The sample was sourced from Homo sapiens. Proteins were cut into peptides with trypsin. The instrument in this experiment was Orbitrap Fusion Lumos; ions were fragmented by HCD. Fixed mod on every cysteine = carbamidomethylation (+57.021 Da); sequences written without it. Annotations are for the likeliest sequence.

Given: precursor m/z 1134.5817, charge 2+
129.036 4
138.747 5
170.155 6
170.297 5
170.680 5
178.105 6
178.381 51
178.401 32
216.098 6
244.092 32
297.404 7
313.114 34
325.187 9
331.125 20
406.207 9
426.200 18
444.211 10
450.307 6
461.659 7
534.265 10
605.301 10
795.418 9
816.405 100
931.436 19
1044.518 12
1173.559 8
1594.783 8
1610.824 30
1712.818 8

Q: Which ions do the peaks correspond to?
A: {"y3 +CVK": 406.207, "y4 +Q": 534.265, "y5 +A": 605.301, "y7 +PN": 816.405, "y8 +D": 931.436, "y9 +I": 1044.518, "y10 +E": 1173.559, "y14": 1610.824, "b2 +NE": 244.092, "b3 +S": 331.125, "b4 +L": 444.211, "b3-H2O": 313.114, "b4-H2O": 426.200, "a2": 216.098, "internal PLN": 325.187}

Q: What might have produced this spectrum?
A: NESLLTPLNLEIDPNAQCVK
Match probability: 99%

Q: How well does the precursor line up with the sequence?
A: By calculation the m/z is 1134.5807, which means an error of +0.9 ppm.